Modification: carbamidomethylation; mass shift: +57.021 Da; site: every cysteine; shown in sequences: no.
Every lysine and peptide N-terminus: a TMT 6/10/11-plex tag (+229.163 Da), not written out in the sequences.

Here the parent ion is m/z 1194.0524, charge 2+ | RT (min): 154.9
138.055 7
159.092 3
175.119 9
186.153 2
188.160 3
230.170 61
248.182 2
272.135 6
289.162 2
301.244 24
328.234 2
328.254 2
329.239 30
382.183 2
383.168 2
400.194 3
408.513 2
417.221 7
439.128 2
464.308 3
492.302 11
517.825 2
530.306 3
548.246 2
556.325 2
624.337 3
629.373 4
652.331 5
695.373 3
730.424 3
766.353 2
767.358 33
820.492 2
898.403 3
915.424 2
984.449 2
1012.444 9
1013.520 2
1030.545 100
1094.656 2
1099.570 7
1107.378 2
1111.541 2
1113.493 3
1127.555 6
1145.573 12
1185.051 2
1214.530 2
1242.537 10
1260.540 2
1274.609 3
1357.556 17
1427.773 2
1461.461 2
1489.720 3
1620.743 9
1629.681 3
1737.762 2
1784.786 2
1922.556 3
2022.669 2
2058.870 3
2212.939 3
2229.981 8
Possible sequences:
* VYCDMNTEN(+0.98)GGWTVIQNR: 0.99
Error: +0.7 ppm; Bond coverage: 15 of 17; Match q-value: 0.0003; Protein: Fibrinogen beta chain (FGB, P02675); Taxon: Homo sapiens; Neutral mass: 2386.090 Da; Residues whose order the peaks leave open: G10-W12
Annotated peaks:
* 1030.545 = y9
* 230.170 = whole tag
* 767.358 = b4
* 329.239 = b1
* 301.244 = a1
* 1357.556 = b9
* 1145.573 = y10
* 492.302 = b2
* 1242.537 = b8
* 1012.444 = b6
* 175.119 = y1
* 1620.743 = y14
* 417.221 = y3
* 272.135 = y2-NH3
* 1127.555 = y10-H2O
* 652.331 = b3
* 629.373 = y5
* 730.424 = y6
* 2058.870 = y17
* 1113.493 = b7
* 530.306 = y4
* 400.194 = y3-NH3
* 159.092 = imm(W)
* 898.403 = b5
* 1274.609 = y11
* 624.337 = a3
* 1489.720 = y13
* 464.308 = a2
* 1185.051 = precursor-H2O++
* 984.449 = a6
* 289.162 = y2
* 1013.520 = y9-NH3
* 439.128 = internal YCD

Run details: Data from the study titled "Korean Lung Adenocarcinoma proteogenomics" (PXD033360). Material from Homo sapiens was analysed. Sample details: material: lung tissue; clinical group: never-smoker lung adenocarcinoma without EGFR or ALK alteration; extract: tryptic peptides, high-pH reversed-phase fraction, global proteome; fraction: 9. Enzymatic digestion was performed using trypsin. Tandem mass spectra were obtained on Q Exactive by means of HCD fragmentation.